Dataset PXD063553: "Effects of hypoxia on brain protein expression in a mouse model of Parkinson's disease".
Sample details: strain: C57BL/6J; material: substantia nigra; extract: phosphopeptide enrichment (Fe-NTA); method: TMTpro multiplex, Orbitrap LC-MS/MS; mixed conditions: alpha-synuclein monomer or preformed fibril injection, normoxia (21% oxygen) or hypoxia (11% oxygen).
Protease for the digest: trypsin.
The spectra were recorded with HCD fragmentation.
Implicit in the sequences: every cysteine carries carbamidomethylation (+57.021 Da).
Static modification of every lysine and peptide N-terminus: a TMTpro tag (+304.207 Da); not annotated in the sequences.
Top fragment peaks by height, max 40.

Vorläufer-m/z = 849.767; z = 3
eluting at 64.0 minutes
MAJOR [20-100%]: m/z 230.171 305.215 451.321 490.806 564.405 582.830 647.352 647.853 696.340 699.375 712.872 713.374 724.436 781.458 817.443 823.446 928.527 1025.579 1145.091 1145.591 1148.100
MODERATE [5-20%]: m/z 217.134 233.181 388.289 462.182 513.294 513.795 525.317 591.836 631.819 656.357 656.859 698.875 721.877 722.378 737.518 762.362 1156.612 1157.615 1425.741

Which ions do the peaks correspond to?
{"y(1) +K": 451.321, "y(2) +I": 564.405, "y(3) +C": 724.436, "y(4) +G": 781.458, "y(5) +F": 928.527, "y(6) +P": 1025.579, "y(6)²⁺": 513.294, "y(7) +M": 1156.612, "b(1) +K": 737.518, "b(3)²⁺ +QD": 490.806, "b(5)²⁺ +S[Phospho]D": 631.819, "b(6)²⁺ +E": 696.340, "b(4)-H3PO4²⁺": 525.317, "b(5)-H3PO4²⁺": 582.830, "b(6)-H3PO4²⁺": 647.352, "b(7)-H3PO4²⁺": 712.872, "internal PFGC": 462.182, "cleaved tag": 305.215, "y(6)²⁺ 13C": 513.795, "b(6)-H3PO4²⁺ 13C": 647.853, "b(7)-H3PO4²⁺ 13C": 713.374, "y(7) 13C": 1157.615}

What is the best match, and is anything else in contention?
KQDS[Phospho]DEMPFGCIK
Match confidence: 99%

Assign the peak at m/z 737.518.
m/z 737.518 is assigned as b(1), that is, the first residue (K), charge 1+.

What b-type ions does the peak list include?
b1, b3, b5 and b6.